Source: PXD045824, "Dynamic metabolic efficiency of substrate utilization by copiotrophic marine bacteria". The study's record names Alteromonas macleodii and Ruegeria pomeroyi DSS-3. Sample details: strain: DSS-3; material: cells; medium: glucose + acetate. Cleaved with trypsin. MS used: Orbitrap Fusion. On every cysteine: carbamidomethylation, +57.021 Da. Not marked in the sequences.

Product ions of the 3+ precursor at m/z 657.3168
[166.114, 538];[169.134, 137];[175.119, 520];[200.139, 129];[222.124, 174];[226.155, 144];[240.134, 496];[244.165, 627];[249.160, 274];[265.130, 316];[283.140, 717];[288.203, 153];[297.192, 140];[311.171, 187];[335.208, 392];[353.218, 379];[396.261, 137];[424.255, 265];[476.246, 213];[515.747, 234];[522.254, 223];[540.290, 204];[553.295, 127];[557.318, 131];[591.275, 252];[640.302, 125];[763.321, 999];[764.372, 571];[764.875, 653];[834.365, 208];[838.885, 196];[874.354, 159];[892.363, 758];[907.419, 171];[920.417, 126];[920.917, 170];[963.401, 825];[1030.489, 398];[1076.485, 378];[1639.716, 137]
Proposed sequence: LYEERESSYQQPERR (good)
Molecular formula: C83H128N26O30; Calculated monoisotopic mass: 1968.9290 Da; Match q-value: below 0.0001; From protein: PpiC domain-containing protein (SPO2145, Q5LRI3); Protein positions: 253-267; Measured neutral mass: 1968.929 Da; Stretches of unproven order: L1-E3, E4-R5, E6-S7, S8-Q11, P12-E13
Assignments:
166.114 y2^2
175.119 y1
222.124 y3-NH3^2
249.160 a2
522.254 y12^3
540.290 y4-NH3
557.318 y4
640.302 y10^2
838.885 y13-NH3^2
907.419 b7
920.417 y14-NH3^2
920.917 y14-NH3^2 13C
1639.716 b13